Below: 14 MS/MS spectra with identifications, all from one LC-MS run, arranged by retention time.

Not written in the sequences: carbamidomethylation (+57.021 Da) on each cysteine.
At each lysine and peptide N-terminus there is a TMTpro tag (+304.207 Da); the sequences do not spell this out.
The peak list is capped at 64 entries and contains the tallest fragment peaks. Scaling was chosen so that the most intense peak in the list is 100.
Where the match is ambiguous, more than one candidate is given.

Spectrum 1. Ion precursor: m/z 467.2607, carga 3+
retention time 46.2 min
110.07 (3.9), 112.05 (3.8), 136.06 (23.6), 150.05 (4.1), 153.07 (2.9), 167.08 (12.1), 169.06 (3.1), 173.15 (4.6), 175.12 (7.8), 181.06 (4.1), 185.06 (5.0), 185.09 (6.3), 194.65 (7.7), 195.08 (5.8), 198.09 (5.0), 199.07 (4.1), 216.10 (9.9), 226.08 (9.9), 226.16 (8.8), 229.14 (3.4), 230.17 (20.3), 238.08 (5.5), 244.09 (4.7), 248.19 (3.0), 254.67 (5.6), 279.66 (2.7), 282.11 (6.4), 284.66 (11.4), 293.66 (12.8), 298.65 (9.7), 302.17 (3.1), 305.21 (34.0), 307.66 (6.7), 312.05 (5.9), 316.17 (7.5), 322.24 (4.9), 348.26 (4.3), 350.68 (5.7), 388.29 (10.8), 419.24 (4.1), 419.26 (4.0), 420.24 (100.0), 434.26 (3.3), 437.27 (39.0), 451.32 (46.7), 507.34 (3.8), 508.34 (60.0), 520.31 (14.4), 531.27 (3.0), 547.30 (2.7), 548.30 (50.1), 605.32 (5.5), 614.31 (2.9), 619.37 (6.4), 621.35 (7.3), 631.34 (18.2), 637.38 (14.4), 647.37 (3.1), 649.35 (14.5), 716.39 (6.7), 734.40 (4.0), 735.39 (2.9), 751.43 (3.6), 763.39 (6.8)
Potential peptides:
1. DQTNEGK, probability 0.99
Modifications: only the fixed ones
Theoretical neutral mass: 1398.7600 Da
Residues the ladder does not order: none
Fragment ions: int. TN-H2O at 198.09; int. TN at 216.10; int. NE-H2O at 226.08; y1(2+) at 226.16; int. NE at 244.09; y2(2+) at 254.67; intact tag at 305.21; b1 at 420.24; y1 at 451.32; y2 at 508.34; a2 at 520.31; b2-NH3 at 531.27; b2 at 548.30; y3-H2O at 619.37; a3 at 621.35; b3-H2O at 631.34; y3 at 637.38; b3 at 649.35; y4-NH3 at 734.40; a4 at 735.39; y4 at 751.43; b4 at 763.39

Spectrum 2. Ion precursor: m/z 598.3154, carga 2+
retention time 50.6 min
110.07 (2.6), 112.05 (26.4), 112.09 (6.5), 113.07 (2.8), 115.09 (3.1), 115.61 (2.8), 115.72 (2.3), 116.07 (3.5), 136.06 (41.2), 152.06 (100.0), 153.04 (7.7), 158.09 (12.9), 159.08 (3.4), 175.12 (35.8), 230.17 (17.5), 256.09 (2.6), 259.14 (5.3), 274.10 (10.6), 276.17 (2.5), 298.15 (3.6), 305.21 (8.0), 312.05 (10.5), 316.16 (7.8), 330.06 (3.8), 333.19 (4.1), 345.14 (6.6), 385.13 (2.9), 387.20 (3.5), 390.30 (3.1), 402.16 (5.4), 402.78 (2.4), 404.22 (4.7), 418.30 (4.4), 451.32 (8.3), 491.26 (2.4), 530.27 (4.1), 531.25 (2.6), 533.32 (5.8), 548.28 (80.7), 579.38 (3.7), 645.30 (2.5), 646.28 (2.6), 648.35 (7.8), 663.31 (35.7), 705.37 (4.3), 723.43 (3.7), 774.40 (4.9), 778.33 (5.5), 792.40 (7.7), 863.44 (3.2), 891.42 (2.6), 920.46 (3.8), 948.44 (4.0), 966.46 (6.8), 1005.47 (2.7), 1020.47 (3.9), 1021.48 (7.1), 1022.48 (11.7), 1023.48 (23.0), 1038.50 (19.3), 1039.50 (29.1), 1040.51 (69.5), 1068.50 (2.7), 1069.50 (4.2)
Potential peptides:
1. LDDGSAGTR, probability 0.99
Modifications: only the fixed ones
Theoretical neutral mass: 1194.6165 Da
Residues the ladder does not order: none
Fragment ions: R-NH3 immonium at 112.09; y1-NH3 at 158.09; y1 at 175.12; y2-NH3 at 259.14; y2 at 276.17; intact tag at 305.21; y3-NH3 at 316.16; y3 at 333.19; y4-NH3 at 387.20; a1 at 390.30; y4 at 404.22; b1 at 418.30; y5 at 491.26; y6-H2O at 530.27; y6-NH3 at 531.25; b2 at 533.32; y6 at 548.28; y7-H2O at 645.30; y7-NH3 at 646.28; b3 at 648.35; y7 at 663.31; b4 at 705.37; b5-H2O at 774.40; y8 at 778.33; b5 at 792.40; b6 at 863.44; b7 at 920.46

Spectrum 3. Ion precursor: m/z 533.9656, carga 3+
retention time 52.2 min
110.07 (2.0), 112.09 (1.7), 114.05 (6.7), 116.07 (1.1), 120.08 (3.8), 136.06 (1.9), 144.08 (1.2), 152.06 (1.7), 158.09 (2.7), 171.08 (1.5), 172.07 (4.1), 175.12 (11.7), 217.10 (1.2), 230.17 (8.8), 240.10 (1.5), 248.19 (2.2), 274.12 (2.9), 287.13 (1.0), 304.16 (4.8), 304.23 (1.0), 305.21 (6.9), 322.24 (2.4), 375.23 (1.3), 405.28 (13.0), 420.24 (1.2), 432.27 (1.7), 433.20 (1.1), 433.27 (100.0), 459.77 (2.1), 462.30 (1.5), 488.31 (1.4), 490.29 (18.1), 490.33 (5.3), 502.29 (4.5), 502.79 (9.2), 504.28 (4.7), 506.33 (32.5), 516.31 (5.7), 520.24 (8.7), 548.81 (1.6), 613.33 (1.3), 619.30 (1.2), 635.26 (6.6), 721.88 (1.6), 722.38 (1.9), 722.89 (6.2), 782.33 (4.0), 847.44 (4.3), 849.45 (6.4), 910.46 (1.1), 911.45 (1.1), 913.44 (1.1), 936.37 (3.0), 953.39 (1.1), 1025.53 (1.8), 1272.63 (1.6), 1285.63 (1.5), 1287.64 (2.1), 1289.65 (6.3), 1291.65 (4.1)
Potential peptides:
1. DKEDEVTR, probability 0.90
Modifications: only the fixed ones
Theoretical neutral mass: 1598.8761 Da
Residues the ladder does not order: K2-E3, V6-T7
Fragment ions: R-NH3 immonium at 112.09; y1-NH3 at 158.09; y1 at 175.12; intact tag at 305.21; y3 at 375.23; b1 at 420.24; y4 at 504.28; b4(2+) at 548.81; b5(2+) at 613.33; y5 at 619.30

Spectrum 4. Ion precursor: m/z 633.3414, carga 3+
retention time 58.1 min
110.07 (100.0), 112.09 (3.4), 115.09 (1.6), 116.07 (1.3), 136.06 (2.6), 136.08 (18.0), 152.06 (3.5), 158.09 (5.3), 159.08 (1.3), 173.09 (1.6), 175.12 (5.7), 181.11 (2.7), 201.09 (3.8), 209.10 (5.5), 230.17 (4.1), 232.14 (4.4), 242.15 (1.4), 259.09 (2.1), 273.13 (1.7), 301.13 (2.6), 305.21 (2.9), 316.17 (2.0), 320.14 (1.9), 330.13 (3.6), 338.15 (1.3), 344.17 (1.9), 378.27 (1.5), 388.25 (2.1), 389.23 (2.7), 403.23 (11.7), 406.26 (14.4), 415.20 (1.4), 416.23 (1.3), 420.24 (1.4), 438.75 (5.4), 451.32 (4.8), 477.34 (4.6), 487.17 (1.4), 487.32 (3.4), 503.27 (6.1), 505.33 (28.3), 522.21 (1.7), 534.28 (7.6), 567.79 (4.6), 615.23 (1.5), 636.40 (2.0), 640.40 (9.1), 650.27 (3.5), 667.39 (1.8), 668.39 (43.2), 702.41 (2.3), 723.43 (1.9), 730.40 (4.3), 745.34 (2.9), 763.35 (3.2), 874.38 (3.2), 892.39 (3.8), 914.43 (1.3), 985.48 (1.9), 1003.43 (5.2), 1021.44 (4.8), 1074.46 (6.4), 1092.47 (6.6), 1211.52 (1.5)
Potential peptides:
1. DGGPVTSQESGQK, probability 0.90
Modifications: only the fixed ones
Theoretical neutral mass: 1897.0038 Da
Residues the ladder does not order: P4-V5, T6-E9, G11-Q12
Fragment ions: intact tag at 305.21; b1 at 420.24; y1 at 451.32; b3 at 534.28; y3 at 636.40; a5 at 702.41; y4 at 723.43; b5 at 730.40

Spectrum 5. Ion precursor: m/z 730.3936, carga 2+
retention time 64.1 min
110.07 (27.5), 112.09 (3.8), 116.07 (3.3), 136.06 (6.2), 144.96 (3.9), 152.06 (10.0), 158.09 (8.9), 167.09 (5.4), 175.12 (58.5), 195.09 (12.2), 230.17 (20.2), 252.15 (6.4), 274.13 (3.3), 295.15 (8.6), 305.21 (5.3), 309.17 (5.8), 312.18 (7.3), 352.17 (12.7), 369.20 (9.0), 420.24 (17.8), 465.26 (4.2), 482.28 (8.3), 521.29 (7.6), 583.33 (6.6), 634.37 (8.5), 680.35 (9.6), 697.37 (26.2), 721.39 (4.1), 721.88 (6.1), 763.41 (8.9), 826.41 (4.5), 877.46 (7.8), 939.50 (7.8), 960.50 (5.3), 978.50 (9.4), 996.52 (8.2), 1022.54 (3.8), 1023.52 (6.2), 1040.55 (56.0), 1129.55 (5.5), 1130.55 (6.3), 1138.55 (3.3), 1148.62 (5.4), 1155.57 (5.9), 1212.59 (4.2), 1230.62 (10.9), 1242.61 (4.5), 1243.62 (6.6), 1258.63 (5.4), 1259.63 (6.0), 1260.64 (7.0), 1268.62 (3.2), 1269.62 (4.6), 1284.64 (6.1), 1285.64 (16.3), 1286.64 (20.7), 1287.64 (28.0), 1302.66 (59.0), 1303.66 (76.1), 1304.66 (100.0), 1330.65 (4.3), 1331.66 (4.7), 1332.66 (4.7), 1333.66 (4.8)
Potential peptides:
1. DTLENTIGHR, probability 0.99
Modifications: only the fixed ones
Theoretical neutral mass: 1458.7751 Da
Residues the ladder does not order: none
Fragment ions: H immonium at 110.07; R-NH3 immonium at 112.09; y1-NH3 at 158.09; int. GH-CO at 167.09; y1 at 175.12; int. GH at 195.09; y2-NH3 at 295.15; intact tag at 305.21; y2 at 312.18; y3-NH3 at 352.17; y3 at 369.20; b1 at 420.24; y4-NH3 at 465.26; y4 at 482.28; b2 at 521.29; y5 at 583.33; b3 at 634.37; y6-NH3 at 680.35; y6 at 697.37; parent-H2O(2+) at 721.39; parent-NH3(2+) at 721.88; b4 at 763.41; y7 at 826.41; b5 at 877.46; y8 at 939.50; b6-H2O at 960.50; b6 at 978.50; y9-H2O at 1022.54; y9-NH3 at 1023.52; y9 at 1040.55; b8 at 1148.62

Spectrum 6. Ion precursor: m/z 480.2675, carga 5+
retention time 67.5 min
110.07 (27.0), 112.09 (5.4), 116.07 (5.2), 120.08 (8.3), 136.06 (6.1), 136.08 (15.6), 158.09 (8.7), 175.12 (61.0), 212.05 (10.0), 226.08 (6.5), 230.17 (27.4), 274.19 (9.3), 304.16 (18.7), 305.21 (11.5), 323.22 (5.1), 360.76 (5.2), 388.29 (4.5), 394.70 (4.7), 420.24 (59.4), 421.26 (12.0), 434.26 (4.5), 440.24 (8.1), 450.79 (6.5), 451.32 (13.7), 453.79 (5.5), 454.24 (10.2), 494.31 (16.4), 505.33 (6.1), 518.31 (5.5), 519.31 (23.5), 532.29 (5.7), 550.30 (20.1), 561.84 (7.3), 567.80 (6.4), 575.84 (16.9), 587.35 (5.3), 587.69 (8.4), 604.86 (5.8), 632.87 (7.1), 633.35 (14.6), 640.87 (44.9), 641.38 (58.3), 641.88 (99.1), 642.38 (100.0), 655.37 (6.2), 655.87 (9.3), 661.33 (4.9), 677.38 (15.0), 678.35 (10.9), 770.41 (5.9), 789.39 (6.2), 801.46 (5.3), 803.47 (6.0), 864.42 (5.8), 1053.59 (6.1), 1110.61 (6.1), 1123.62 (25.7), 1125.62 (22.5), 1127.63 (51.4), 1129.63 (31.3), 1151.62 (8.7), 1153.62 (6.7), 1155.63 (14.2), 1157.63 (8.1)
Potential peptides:
1. EHQAHVENLEADIKR, probability 0.90
Modifications: only the fixed ones
Theoretical neutral mass: 2396.3058 Da
Residues the ladder does not order: H2-A4, V6-L9, A11-D12, I13-K14
Fragment ions: H immonium at 110.07; R-NH3 immonium at 112.09; y1-NH3 at 158.09; y1 at 175.12; intact tag at 305.21; y3(2+) at 360.76; b1 at 434.26; y5(2+) at 453.79; b5(2+) at 454.24; y6(2+) at 518.31; b4 at 770.41

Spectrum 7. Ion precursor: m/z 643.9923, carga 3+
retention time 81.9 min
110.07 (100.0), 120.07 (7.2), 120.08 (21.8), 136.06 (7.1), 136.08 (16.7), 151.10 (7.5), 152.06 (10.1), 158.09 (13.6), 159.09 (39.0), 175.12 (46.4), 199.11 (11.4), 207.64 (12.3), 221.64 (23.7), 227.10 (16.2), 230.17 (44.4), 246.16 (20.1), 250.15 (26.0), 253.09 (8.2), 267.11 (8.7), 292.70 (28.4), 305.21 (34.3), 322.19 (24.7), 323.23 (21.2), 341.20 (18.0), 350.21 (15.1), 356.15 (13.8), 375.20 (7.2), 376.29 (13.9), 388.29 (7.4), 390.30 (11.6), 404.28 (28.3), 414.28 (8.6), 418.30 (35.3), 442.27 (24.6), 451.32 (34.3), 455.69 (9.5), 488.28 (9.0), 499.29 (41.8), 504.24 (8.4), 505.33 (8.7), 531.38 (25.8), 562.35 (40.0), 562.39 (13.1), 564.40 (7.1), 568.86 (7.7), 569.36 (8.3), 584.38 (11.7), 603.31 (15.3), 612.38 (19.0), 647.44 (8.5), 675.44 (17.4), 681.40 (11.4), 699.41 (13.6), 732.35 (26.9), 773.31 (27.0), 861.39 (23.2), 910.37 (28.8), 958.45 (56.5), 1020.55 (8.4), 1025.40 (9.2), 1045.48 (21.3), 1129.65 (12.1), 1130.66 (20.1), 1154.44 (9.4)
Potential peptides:
1. HGISWSPEEVEEAR, probability 0.99
Modifications: only the fixed ones
Theoretical neutral mass: 1928.9553 Da
Residues the ladder does not order: none
Fragment ions: H immonium at 110.07; y1-NH3 at 158.09; W immonium at 159.09; y1 at 175.12; int. PE-CO at 199.11; b1(2+) at 221.64; int. PE at 227.10; y2 at 246.16; b2(2+) at 250.15; intact tag at 305.21; b4-H2O(2+) at 341.20; b4(2+) at 350.21; int. PEE at 356.15; y3 at 375.20; a1 at 414.28; b1 at 442.27; b2 at 499.29; y4 at 504.24; a3 at 584.38; y5 at 603.31; b3 at 612.38; b4-H2O at 681.40; b4 at 699.41; y6 at 732.35; y7 at 861.39; y8 at 958.45; y9 at 1045.48

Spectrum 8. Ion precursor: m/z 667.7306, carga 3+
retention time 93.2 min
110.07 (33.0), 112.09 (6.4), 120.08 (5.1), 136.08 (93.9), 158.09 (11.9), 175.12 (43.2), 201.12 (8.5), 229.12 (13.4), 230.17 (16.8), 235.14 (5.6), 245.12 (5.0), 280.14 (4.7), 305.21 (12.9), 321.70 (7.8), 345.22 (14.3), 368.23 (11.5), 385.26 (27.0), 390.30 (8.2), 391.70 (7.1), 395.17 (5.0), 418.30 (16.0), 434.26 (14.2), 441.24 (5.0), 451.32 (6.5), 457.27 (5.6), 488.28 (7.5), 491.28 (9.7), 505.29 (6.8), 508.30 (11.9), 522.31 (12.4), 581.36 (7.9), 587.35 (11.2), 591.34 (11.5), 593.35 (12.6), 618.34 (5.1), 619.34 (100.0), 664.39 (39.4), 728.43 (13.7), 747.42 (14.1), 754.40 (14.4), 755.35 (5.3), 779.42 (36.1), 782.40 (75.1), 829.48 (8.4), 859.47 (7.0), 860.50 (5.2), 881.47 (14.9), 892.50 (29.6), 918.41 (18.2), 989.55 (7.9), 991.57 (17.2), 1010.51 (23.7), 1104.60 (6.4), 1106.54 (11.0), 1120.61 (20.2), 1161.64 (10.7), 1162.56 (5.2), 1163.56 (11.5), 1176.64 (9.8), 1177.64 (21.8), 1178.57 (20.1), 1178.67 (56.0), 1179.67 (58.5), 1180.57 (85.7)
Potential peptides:
1. IHSITGLPPAMQK, probability 0.90
Modifications: only the fixed ones
Theoretical neutral mass: 2000.1738 Da
Residues the ladder does not order: H2-S3, I4-G6, P8-Q12
Fragment ions: H immonium at 110.07; intact tag at 305.21; b3(2+) at 321.70; a1 at 390.30; b1 at 418.30; y1 at 451.32; b6(2+) at 457.27; y6(2+) at 488.28
Likely co-fragmented peptide: EGQYVEVLDAAHPLR (3+), giving y1 at 175.12; y3 at 385.26; b2 at 491.28; y4 at 522.31; y5 at 593.35; b3 at 619.34; y6 at 664.39; y7 at 779.42; b4 at 782.40; b5 at 881.47; y8 at 892.50; y9 at 991.57; b6 at 1010.51; y10 at 1120.61

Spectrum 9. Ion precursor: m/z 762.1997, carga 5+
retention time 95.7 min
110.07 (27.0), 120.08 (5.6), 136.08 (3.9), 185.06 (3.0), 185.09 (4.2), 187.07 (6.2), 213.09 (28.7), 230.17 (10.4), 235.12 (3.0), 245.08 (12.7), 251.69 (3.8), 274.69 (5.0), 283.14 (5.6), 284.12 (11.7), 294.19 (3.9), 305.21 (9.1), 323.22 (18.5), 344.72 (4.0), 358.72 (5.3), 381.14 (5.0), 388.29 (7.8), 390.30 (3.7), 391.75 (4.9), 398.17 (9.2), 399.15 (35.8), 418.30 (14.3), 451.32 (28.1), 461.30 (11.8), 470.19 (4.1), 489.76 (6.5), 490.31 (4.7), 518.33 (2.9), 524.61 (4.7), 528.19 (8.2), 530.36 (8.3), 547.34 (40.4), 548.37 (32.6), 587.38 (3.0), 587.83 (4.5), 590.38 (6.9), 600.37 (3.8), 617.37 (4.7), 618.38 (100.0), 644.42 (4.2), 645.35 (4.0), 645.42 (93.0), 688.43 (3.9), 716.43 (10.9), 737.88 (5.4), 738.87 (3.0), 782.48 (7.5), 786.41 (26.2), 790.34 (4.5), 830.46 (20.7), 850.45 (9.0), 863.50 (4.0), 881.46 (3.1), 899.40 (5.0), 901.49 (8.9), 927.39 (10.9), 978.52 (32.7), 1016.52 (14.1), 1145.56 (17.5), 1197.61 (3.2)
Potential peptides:
1. LEAPDADELPKGEFDPGQDTYQHPPK, probability 0.99
Modifications: only the fixed ones
Theoretical neutral mass: 3805.9621 Da
Residues the ladder does not order: P4-D5, P10-D15, G17-Q18, T20-Q22
Fragment ions: H immonium at 110.07; F immonium at 120.08; Y immonium at 136.08; int. PD-CO at 185.09; int. DA at 187.07; int. PD at 213.09; int. HP at 235.12; int. DE at 245.08; y2(2+) at 274.69; int. PGQ at 283.14; int. APD at 284.12; intact tag at 305.21; y3(2+) at 323.22; a1 at 390.30; y4(2+) at 391.75; int. DPGQ at 398.17; int. PDAD at 399.15; b1 at 418.30; y1 at 451.32; y11(3+) at 524.61; int. PDADE at 528.19; y2-H2O at 530.36; b2 at 547.34; y2 at 548.37; int. PKG at 587.38; y7(2+) at 587.83; a3 at 590.38; b3-H2O at 600.37; b3 at 618.38; y8(2+) at 645.35; y3 at 645.42; int. PKGE at 716.43; y10(2+) at 737.88; y4 at 782.48; y11(2+) at 786.41; b5 at 830.46; y17(3+) at 850.45; int. PKGEF at 863.50; b6 at 901.49; int. PKGEFD at 978.52; b7 at 1016.52; b8 at 1145.56

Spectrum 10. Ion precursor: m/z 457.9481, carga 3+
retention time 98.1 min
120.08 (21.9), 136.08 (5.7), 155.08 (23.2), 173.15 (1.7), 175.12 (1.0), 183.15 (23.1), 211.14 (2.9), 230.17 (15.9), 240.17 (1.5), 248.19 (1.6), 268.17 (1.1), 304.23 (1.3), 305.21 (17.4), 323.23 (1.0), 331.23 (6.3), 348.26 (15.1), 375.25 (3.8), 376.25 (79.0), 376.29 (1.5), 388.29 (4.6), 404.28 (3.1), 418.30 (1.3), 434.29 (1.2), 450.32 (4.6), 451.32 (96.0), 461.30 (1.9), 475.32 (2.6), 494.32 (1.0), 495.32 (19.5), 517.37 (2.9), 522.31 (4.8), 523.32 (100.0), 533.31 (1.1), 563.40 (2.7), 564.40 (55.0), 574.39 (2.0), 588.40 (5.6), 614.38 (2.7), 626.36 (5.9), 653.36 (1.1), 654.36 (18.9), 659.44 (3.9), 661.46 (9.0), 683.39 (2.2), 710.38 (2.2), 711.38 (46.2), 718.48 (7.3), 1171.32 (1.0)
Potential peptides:
1. AFMGPLK, probability 0.99
Modifications: only the fixed ones
Theoretical neutral mass: 1370.8241 Da
Residues the ladder does not order: none
Fragment ions: F immonium at 120.08; int. GP at 155.08; int. PL-CO at 183.15; int. PL at 211.14; int. GPL at 268.17; intact tag at 305.21; y3(2+) at 331.23; a1 at 348.26; b1 at 376.25; y1-NH3 at 434.29; y1 at 451.32; a2 at 495.32; b2 at 523.32; y2 at 564.40; a3 at 626.36; b3 at 654.36; y3 at 661.46; a4 at 683.39; b4 at 711.38; y4 at 718.48

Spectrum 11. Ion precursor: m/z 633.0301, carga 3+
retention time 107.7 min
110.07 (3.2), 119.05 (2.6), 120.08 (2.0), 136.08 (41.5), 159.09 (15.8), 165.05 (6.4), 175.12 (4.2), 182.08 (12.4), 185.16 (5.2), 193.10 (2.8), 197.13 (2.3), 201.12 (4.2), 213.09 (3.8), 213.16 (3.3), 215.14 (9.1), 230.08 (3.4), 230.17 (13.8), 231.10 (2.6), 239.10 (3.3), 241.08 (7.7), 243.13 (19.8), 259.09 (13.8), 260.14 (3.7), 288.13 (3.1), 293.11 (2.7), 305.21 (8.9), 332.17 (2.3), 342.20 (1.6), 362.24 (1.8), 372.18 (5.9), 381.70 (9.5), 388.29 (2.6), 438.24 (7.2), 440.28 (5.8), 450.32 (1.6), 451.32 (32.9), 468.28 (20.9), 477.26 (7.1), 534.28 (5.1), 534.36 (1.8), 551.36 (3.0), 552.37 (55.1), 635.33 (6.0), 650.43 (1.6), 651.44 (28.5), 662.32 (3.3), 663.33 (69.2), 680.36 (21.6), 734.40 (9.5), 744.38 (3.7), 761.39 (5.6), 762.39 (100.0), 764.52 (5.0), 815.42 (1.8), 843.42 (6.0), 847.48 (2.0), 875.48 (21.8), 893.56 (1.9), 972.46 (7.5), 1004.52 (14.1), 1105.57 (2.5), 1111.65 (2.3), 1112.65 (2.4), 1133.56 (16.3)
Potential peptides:
1. GDGEVLEEIVTK, probability 0.99
Modifications: only the fixed ones
Theoretical neutral mass: 1896.0701 Da
Residues the ladder does not order: none
Fragment ions: int. VL-CO at 185.16; int. VT at 201.12; int. VL at 213.16; int. LE-CO at 215.14; int. EE-CO at 231.10; int. EE-H2O at 241.08; int. LE at 243.13; int. EE at 259.09; intact tag at 305.21; int. EVL at 342.20; b1 at 362.24; int. LEE at 372.18; y1 at 451.32; b2 at 477.26; b3 at 534.28; y2-H2O at 534.36; y2 at 552.37; a4 at 635.33; y3 at 651.44; b4 at 663.33; a5 at 734.40; b5-H2O at 744.38; b5 at 762.39; y4 at 764.52; a6 at 847.48; b6 at 875.48; y5 at 893.56; b7 at 1004.52; a8 at 1105.57; b8 at 1133.56

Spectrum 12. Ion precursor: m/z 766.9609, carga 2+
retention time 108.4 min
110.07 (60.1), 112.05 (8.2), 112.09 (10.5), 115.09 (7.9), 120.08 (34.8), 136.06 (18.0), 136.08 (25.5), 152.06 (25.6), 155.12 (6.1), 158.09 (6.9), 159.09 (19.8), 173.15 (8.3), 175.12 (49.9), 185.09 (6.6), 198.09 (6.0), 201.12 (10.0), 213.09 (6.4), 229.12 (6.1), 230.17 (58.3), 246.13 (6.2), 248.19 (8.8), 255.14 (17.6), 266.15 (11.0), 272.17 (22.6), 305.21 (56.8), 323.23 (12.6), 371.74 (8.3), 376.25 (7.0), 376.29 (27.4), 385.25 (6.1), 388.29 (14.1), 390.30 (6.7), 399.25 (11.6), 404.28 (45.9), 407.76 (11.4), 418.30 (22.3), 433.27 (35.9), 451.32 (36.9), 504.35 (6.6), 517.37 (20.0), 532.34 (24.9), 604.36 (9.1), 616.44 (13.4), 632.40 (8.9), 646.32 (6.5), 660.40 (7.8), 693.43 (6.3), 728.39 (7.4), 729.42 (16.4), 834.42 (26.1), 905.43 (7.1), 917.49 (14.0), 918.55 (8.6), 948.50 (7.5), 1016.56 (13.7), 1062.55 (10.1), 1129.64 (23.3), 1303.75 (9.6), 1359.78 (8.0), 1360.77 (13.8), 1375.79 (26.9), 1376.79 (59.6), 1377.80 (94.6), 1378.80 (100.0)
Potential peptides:
1. VLVSGASMVLPR, probability 0.99
Modifications: only the fixed ones
Theoretical neutral mass: 1531.9081 Da
Residues the ladder does not order: S4-S7, M8-V9
Fragment ions: R-NH3 immonium at 112.09; y1-NH3 at 158.09; y1 at 175.12; y2-NH3 at 255.14; y2 at 272.17; intact tag at 305.21; a1 at 376.29; y3 at 385.25; b1 at 404.28; b2 at 517.37; b3 at 616.44; y9 at 917.49; b7 at 918.55; y10 at 1016.56; y11 at 1129.64

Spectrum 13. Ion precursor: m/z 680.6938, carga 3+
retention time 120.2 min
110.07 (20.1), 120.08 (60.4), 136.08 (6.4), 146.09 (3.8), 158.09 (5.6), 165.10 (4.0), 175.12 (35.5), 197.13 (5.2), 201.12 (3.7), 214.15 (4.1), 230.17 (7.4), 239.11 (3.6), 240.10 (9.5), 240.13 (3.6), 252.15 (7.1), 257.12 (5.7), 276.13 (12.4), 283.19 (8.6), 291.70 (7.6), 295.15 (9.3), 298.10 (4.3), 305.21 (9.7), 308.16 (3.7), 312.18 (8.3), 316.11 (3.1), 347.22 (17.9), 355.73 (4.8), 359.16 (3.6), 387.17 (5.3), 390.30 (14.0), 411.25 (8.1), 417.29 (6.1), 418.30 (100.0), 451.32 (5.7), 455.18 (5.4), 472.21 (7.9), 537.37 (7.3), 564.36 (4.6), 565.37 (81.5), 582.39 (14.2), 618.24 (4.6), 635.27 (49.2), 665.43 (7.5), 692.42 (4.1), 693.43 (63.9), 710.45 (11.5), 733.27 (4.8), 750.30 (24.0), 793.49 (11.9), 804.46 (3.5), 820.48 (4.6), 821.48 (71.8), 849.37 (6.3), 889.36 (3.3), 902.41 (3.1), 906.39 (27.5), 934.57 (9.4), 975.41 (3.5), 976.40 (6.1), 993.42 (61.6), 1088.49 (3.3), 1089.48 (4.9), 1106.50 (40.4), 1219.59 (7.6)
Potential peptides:
1. LFQQILSGVDYCHR, probability 0.99
Modifications: only the fixed ones
Theoretical neutral mass: 2039.0583 Da
Residues the ladder does not order: none
Fragment ions: H immonium at 110.07; F immonium at 120.08; Y immonium at 136.08; y1-NH3 at 158.09; y1 at 175.12; int. LS at 201.12; int. QQ at 257.12; int. FQ at 276.13; y2-NH3 at 295.15; int. CH at 298.10; intact tag at 305.21; y2 at 312.18; int. SGVD at 359.16; a1 at 390.30; b1 at 418.30; y3-NH3 at 455.18; y3 at 472.21; a2 at 537.37; b2 at 565.37; y4-NH3 at 618.24; y4 at 635.27; a3 at 665.43; b3 at 693.43; y5-NH3 at 733.27; y5 at 750.30; a4 at 793.49; b4-NH3 at 804.46; b4 at 821.48; y6 at 849.37; y7-NH3 at 889.36; y7 at 906.39; b5 at 934.57; y8-H2O at 975.41; y8-NH3 at 976.40; y8 at 993.42; y9-H2O at 1088.49; y9-NH3 at 1089.48; y9 at 1106.50; y10 at 1219.59

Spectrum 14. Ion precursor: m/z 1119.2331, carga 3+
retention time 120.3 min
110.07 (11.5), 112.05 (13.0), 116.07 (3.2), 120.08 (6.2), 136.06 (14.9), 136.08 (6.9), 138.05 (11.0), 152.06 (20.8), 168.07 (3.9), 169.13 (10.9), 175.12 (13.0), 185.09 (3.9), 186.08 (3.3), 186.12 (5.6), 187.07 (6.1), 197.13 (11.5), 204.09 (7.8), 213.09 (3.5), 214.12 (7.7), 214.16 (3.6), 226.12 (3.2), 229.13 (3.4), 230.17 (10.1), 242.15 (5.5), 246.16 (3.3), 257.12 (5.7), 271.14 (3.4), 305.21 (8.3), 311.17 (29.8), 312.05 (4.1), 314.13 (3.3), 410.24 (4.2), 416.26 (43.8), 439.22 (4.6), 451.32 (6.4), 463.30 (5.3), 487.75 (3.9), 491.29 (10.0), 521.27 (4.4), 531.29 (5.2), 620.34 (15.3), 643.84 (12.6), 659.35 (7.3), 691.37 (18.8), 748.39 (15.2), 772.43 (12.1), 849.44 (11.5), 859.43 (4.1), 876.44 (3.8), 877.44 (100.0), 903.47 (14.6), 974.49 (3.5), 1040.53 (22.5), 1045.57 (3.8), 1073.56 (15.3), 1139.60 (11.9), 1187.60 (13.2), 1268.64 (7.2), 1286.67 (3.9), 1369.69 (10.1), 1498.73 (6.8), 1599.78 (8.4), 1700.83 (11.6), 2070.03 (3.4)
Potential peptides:
1. WEAGEPVNVGAQLTTETEVHMLQDGIAR, probability 0.99
Modifications: only the fixed ones
Theoretical neutral mass: 3354.6839 Da
Residues the ladder does not order: G10-L13, G25-I26
Fragment ions: H immonium at 110.07; int. PV-CO at 169.13; y1 at 175.12; int. VN-CO at 186.12; int. GE at 187.07; int. PV at 197.13; int. VN at 214.12; int. QL-CO at 214.16; y2-NH3 at 229.13; int. QL at 242.15; y2 at 246.16; int. GAQ at 257.12; int. NVG at 271.14; intact tag at 305.21; int. PVN at 311.17; int. PVNV at 410.24; y4 at 416.26; a1 at 463.30; b1 at 491.29; y5 at 531.29; b2 at 620.34; y6 at 659.35; b3 at 691.37; b4 at 748.39; y7 at 772.43; a5 at 849.44; b5-H2O at 859.43; b5 at 877.44; y8 at 903.47; b6 at 974.49; y9 at 1040.53; a7 at 1045.57; b7 at 1073.56; y10 at 1139.60; b8 at 1187.60; y11 at 1268.64; b9 at 1286.67; y12 at 1369.69; y13 at 1498.73; y14 at 1599.78; y15 at 1700.83; y19 at 2070.03

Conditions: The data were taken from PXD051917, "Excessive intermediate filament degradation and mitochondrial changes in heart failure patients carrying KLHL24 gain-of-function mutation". The sample originates from Homo sapiens. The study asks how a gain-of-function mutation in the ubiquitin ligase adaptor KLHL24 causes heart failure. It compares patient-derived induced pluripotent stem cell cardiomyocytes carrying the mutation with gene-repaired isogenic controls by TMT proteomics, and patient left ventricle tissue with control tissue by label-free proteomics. Enzyme: trypsin. Instrument used: Orbitrap Exploris 480. Fragmentation used: HCD.